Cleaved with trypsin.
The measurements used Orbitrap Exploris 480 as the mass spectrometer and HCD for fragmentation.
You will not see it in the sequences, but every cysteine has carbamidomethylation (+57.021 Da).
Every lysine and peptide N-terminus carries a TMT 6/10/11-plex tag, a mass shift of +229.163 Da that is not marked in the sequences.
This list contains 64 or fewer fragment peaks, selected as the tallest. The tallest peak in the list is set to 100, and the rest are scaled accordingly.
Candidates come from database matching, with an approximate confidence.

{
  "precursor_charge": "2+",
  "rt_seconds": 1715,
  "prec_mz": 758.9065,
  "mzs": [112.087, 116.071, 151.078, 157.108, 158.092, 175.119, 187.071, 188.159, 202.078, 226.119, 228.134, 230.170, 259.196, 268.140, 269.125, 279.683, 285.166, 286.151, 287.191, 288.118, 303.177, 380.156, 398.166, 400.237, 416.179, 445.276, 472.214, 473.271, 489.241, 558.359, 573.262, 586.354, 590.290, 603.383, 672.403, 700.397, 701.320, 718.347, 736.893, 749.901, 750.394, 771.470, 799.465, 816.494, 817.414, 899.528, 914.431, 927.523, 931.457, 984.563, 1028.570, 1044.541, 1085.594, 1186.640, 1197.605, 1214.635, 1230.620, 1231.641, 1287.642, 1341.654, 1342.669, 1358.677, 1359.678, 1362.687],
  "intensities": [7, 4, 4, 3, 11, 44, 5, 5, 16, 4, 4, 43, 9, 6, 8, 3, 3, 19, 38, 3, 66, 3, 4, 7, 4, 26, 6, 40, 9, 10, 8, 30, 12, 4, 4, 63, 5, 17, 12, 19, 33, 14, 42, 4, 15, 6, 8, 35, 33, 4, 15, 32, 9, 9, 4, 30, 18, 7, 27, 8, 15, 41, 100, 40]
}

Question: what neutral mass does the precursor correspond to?
Neutral mass = 2 × (m/z − 1.00728) = 1515.798 Da.

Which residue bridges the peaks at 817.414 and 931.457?
Gap of 114.043 observed, consistent with residue mass 114.043 for asparagine (N).

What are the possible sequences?
1. GWLNVQTGEQR [99%]

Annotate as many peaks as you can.
y2 (303.177) | b4 (700.397) | y1 (175.119) | whole tag (230.170) | b5 (799.465) | b2 (473.271) | b1 (287.191) | b6 (927.523) | y8 (931.457) | prec-NH3 2+ (750.394) | y9 (1044.541) | b9 (1214.635) | b3 (586.354) | a2 (445.276) | prec-H2O 2+ (749.901) | y2-NH3 (286.151) | y10 (1230.620) | y6 (718.347) | y7 (817.414) | b7 (1028.570) | a5 (771.470) | y5 (590.290) | y1-NH3 (158.092) | a3 (558.359) | b8 (1085.594) | a9 (1186.640) | a1 (259.196) | y4 (489.241) | y8-NH3 (914.431) | y5-NH3 (573.262) | imm. R-NH3 (112.087) | a6 (899.528) | y4-NH3 (472.214) | int(GE) (187.071) | y6-NH3 (701.320) | int(QTGE) (416.179) | b9-NH3 (1197.605) | a4 (672.403) | int(LN) (228.134) | y2-H2O (285.166) | y1-H2O (157.108) | int(TGE) (288.118)

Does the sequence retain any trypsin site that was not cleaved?
The peptide contains none.

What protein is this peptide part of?
Nucleotidyltransferase family protein (EG352_16340, A0AAD1DWH6, Chryseobacterium indologenes), residues 153 to 163; the same sequence is also encoded elsewhere (other genes: 3).